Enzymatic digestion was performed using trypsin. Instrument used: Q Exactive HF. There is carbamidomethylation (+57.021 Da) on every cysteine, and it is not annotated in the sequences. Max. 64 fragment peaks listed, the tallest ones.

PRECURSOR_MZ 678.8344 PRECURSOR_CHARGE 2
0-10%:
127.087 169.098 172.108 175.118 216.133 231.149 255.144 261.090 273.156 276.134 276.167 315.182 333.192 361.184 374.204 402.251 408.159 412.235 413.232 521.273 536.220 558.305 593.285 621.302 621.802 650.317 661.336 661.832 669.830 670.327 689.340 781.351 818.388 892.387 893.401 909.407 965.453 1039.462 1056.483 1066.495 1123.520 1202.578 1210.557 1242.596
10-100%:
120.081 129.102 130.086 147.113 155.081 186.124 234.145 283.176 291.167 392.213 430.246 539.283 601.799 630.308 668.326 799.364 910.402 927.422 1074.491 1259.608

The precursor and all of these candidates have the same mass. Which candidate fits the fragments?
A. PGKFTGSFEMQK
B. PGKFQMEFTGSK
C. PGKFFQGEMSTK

Answer: B

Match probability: 99%
Interpreted peaks: y1 = 147.113; y2 = 234.145; y3 = 291.167; y4 = 392.213; y5 = 539.283; y6 = 668.326; y7 = 799.364; y8 = 927.422; y9 = 1074.491; y10 = 1202.578; y10++ = 601.799; y11 = 1259.608; y11++ = 630.308; b2 = 155.081; b3 = 283.176; b4 = 430.246; b5 = 558.305; b6 = 689.340; b7 = 818.388; b8 = 965.453; b9 = 1066.495; b10 = 1123.520; b11 = 1210.557; y1-H2O = 129.102; y1-NH3 = 130.086; y2-H2O = 216.133; y3-H2O = 273.156; y4-H2O = 374.204; y5-H2O = 521.273; y6-H2O = 650.317; y7-H2O = 781.351; y8-H2O = 909.407; y8-NH3 = 910.402; y9-H2O = 1056.483; y10-NH3++ = 593.285; y11-H2O++ = 621.302; y11-NH3++ = 621.802; b4-H2O = 412.235; a2 = 127.087; a4 = 402.251; precursor-H2O++ = 669.830; precursor-NH3++ = 670.327; int(GK) = 186.124; int(ME) = 261.090; int(FQ) = 276.134; int(GKF) = 333.192; int(MEF) = 408.159; int(FQME) = 536.220; immonium F = 120.081